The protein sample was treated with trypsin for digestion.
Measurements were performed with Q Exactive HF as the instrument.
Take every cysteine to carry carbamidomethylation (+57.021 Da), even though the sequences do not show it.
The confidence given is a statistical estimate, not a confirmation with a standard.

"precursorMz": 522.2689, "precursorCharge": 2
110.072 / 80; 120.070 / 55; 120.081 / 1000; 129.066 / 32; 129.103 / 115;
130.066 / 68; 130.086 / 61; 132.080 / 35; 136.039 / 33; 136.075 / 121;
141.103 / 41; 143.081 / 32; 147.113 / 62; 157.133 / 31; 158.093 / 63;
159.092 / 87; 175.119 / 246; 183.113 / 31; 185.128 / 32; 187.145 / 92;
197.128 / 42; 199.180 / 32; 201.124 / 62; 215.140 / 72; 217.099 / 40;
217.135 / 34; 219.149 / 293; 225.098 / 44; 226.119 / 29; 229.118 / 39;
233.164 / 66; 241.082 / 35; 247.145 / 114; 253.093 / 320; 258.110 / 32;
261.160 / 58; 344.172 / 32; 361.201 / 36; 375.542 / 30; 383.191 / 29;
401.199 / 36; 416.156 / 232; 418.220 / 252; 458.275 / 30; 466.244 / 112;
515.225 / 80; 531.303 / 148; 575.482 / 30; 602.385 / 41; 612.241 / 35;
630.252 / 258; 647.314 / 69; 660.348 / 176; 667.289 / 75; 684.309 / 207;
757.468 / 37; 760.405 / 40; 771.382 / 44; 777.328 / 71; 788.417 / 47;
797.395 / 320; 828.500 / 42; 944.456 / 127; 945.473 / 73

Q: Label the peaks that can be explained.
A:
* 120.08 = imm. F
* 797.40 = y6
* 219.15 = a2
* 175.12 = y1
* 684.31 = y5
* 944.46 = y7
* 247.15 = b2
* 466.24 = y4
* 159.09 = imm. W
* 667.29 = y5-NH3
* 233.16 = FL-CO internal
* 158.09 = y1-NH3
* 261.16 = FL internal

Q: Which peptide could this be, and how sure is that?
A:
#1 VFLW[Dioxidation]GSFR (confidence 90%)

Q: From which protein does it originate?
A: Regulator of chromosome condensation (RCC1, P18754), residues 140 to 147.